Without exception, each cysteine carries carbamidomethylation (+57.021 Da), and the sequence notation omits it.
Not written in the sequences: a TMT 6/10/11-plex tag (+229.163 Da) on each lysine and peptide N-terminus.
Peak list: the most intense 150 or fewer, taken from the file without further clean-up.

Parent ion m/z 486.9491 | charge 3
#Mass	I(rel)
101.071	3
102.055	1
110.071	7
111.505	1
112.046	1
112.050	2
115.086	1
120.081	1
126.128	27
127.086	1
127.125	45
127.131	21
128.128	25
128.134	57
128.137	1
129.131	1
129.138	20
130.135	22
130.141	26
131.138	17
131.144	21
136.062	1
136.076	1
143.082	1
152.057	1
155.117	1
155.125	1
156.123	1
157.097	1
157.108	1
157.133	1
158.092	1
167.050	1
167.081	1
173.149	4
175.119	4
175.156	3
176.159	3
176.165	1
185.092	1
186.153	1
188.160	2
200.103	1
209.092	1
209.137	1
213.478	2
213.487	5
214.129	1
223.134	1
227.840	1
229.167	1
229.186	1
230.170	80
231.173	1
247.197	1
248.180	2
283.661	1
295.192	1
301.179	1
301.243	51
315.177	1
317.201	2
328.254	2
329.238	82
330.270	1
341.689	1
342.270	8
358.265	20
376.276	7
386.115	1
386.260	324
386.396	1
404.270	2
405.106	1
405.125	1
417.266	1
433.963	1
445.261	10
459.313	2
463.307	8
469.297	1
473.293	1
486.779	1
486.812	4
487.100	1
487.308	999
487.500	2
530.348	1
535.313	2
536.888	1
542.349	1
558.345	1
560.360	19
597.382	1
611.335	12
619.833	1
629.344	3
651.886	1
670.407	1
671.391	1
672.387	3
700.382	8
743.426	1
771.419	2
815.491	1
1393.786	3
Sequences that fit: {"SQPSAAQPSK": "strong, 90%"}
Calculated mass: 1457.8244 Da; Cleavages seen: 8 of 9; Protein: Synaptopodin-2 (SYNPO2, Q9UMS6); Position in protein: 940-949; Observed mass: 1457.825 Da; Order taken from the database: P3-S4
Labelled peaks:
* 376.276 = y1
* 463.307 = y2
* 560.360 = y3
* 317.201 = b1
* 445.261 = b2
* 629.344 = b4
* 700.382 = b5
* 771.419 = b6
* 358.265 = y1-18
* 542.349 = y3-18
* 670.407 = y4-18
* 671.391 = y4-17
* 611.335 = b4-18
* 417.266 = a2
* 672.387 = a5
* 743.426 = a6
* 101.071 = immonium Q
* 230.170 = intact tag
* 126.128 = reporter
* 127.125 = reporter
* 127.131 = reporter
* 128.128 = reporter
* 128.134 = reporter
* 128.137 = reporter
* 129.131 = reporter
* 129.138 = reporter
* 130.135 = reporter
* 130.141 = reporter
* 131.138 = reporter
* 131.144 = reporter
* 231.173 = intact tag isotope

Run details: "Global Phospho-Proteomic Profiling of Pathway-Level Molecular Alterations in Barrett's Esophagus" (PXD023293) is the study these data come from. Sample origin: Homo sapiens. Experimental condition: material: esophageal biopsy; multiplexed: Barrett's esophagus, paired adjacent normal and non-Barrett's control biopsies. Proteolytic enzyme: trypsin. Spectra were acquired on Q Exactive HF-X. Fragment m/z values are singly charged equivalents where a charge could be assigned, and as recorded otherwise.